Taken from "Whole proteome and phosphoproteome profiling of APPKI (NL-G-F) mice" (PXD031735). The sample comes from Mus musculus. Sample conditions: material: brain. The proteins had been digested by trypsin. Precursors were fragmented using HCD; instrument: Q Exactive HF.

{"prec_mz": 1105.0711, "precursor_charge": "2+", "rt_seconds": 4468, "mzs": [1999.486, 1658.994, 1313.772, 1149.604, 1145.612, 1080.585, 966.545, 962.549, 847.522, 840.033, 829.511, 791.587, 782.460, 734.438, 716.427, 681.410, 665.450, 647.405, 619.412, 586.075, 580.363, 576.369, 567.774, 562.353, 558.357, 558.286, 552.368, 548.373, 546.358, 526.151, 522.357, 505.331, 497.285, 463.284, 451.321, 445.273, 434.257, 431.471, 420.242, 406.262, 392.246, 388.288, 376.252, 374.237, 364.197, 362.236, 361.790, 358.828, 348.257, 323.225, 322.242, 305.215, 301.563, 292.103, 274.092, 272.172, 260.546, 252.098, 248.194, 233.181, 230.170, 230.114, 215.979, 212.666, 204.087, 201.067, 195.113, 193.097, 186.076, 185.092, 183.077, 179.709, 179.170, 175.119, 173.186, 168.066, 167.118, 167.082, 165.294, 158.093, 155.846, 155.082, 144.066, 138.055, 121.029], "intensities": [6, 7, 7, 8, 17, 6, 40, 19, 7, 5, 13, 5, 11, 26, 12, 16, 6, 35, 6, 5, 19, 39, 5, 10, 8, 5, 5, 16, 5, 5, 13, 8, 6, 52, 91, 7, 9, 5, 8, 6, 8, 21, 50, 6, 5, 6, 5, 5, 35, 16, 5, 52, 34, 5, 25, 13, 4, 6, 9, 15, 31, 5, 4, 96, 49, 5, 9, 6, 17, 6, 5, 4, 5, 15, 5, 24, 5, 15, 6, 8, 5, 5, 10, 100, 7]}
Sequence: (tmtpro)-ASLASLDS(ph)NPSTTEK(tmtpro) - 99%
Mods: a TMTpro tag on the N-terminus, phosphorylation on S8 and a TMTpro tag on K15
Chemical formula: C78[13C]14H156N19[15N]4O36P
Matched intensity: 44%
Bond coverage: 13 of 14
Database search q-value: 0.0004
Protein: Dedicator of cytokinesis protein 10 (Dock10, Q8BZN6)
Residues: 1288-1302
Species: Mus musculus
Order taken from the database: P10-S11
Marked peaks: 305.22 (cleaved tag), 348.26 (a1), 376.25 (b1), 445.27 (b2-18), 451.32 (y1), 463.28 (b2), 548.37 (a3), 558.36 (b3-18), 562.35 (y2-18), 576.37 (b3), 580.36 (y2), 619.41 (a4), 647.41 (b4), 681.41 (y3), 716.43 (b5-18), 734.44 (b5), 782.46 (y4), 829.51 (b6-18), 847.52 (b6), 962.55 (b7), 966.55 (y6), 1080.59 (y7), 1145.61 (b9-98), 1149.60 (y8-98)